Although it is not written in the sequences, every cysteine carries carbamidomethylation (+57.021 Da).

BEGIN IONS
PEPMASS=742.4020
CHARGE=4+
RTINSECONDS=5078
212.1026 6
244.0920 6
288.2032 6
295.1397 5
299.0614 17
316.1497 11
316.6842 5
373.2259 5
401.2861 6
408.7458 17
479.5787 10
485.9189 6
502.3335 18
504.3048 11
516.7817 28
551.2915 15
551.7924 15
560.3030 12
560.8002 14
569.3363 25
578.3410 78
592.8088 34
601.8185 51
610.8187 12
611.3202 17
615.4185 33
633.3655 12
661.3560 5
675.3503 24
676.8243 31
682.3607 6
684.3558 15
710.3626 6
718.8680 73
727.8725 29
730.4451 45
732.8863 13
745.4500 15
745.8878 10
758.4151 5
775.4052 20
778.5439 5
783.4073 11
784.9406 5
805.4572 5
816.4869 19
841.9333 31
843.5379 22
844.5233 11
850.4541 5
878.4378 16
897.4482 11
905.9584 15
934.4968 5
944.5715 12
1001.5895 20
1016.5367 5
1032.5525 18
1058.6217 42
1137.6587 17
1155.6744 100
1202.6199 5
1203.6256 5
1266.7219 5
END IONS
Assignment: RPLHQLATDSTFSLDQPGGTLDLTLIR as its M+1 isotope
Certainty: 0.90
Modifications: none; Formula: C130H213N37O42; Monoisotopic mass: 2964.5669 Da; Explained intensity: 81%; Protein match: Transcription intermediary factor 1-beta (TRIM28, Q13263); Organism: Homo sapiens
Ions assigned:
int PGG	212.1026
int DQ	244.0920
y2	288.2032
int SLD	316.1497
b5++	316.6842
b6++	373.2259
y3	401.2861
b7++	408.7458
y4	502.3335
b4	504.3048
b9++	516.7817
b10-H2O++	551.2915
b10-NH3++	551.7924
b10++	560.3030
b10++ M+1	560.8002
y11-H2O++	569.3363
y11++	578.3410
b11-H2O++	601.8185
b11++	610.8187
b11++ M+1	611.3202
y5	615.4185
y12-H2O++	633.3655
b12-H2O++	675.3503
b12++	684.3558
b13-H2O++	718.8680
b13++	727.8725
y6	730.4451
b6	745.4500
b14-H2O++	775.4052
b7	816.4869
b15++	841.9333
y7	843.5379
b16-NH3++	897.4482
b16++	905.9584
y8	944.5715
y9	1001.5895
b9	1032.5525
y10	1058.6217
y11-H2O	1137.6587
y11	1155.6744
b11-H2O	1202.6199
b11-NH3	1203.6256

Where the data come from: Sample organism: Homo sapiens. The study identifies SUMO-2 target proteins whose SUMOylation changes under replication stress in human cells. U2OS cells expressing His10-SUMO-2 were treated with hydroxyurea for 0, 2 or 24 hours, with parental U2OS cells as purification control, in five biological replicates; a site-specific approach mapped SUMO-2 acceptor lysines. Acquired with HCD fragmentation.